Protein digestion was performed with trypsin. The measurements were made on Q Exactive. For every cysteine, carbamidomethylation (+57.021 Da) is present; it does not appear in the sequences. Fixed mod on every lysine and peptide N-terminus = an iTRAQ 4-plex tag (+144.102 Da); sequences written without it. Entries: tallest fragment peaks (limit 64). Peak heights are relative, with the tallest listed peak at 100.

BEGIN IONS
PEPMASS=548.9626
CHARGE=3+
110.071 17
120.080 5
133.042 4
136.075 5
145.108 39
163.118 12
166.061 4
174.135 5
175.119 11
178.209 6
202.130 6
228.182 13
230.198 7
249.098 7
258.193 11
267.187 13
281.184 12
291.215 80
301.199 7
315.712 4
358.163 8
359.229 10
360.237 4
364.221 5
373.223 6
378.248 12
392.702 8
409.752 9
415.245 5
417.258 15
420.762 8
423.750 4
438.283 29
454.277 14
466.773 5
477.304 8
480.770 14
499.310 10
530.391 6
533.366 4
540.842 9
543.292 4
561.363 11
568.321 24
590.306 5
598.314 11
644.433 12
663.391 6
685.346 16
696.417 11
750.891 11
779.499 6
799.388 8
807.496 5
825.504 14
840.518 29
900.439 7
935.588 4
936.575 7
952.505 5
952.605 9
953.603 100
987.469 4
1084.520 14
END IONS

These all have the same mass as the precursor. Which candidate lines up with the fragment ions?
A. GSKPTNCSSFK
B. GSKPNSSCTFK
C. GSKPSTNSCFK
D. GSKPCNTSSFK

C fits best. Count of matched b and y ions: 7 for A, 7 for B, 14 for C and 7 for D.

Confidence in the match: very strong
Assigned peaks: immonium F 120.080 | immonium C(cam) 133.042 | intact tag 145.108 | a1 174.135 | b1 202.130 | b3^2 281.184 | y1 291.215 | b5-H2O^2 364.221 | b5^2 373.223 | b6^2 423.750 | y2 438.283 | b7^2 480.770 | a3 533.366 | precursor-NH3^3 543.292 | b3 561.363 | y3 598.314 | y4 685.346 | y5 799.388 | y6 900.439 | y7 987.469 | y8 1084.520